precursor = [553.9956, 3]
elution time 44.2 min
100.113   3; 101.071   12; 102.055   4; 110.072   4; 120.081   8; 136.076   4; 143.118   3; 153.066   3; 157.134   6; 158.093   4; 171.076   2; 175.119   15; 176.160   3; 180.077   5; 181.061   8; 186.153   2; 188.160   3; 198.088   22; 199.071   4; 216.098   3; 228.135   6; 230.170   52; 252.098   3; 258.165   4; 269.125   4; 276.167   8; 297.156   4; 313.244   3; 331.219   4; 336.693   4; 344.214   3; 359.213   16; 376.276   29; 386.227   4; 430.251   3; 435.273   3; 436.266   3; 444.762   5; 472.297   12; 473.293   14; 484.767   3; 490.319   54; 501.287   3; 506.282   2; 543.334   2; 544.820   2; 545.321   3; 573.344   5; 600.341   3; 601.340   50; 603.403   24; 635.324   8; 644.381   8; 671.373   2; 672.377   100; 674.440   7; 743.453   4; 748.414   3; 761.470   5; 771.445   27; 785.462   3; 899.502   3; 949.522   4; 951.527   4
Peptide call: (+229.16)-ELEAVQSAINK(+229.16), secure
Monoisotopic mass: 1658.9609 Da; Precursor mass error: +2.5 ppm; Share of listed intensity explained: 74%; Backbone bonds with an ion: 10 of 10; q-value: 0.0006; Stretches of unproven order: none
Interpreted peaks: 101.071 (immonium Q); 102.055 (immonium E); 198.088 (int(QS-18)); 216.098 (int(QS)); 228.135 (int(VQ)); 230.170 (tag ion); 331.219 (a1); 359.213 (b1); 376.276 (y1); 436.266 (y6-18^2+); 472.297 (b2); 473.293 (y2-17); 490.319 (y2); 573.344 (a3); 601.340 (b3); 603.403 (y3); 644.381 (a4); 672.377 (b4); 674.440 (y4); 743.453 (a5); 761.470 (y5); 771.445 (b5); 899.502 (b6)

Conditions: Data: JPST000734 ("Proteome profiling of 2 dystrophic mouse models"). Sampled organism(s): Mus musculus. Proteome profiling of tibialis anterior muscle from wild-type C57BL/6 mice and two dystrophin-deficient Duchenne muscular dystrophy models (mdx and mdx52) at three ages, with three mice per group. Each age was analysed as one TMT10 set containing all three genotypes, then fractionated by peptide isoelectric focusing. Experimental condition: strain: C57BL/6 background; material: tibialis anterior muscle; health: mixed: healthy and Duchenne muscular dystrophy models; time: 80 weeks of age; multiplexed genotypes: wild type, mdx, mdx52 (3 mice each); fraction: IEF fraction 46. Digested with trypsin. The spectra come from Q Exactive, and fragmentation was by HCD.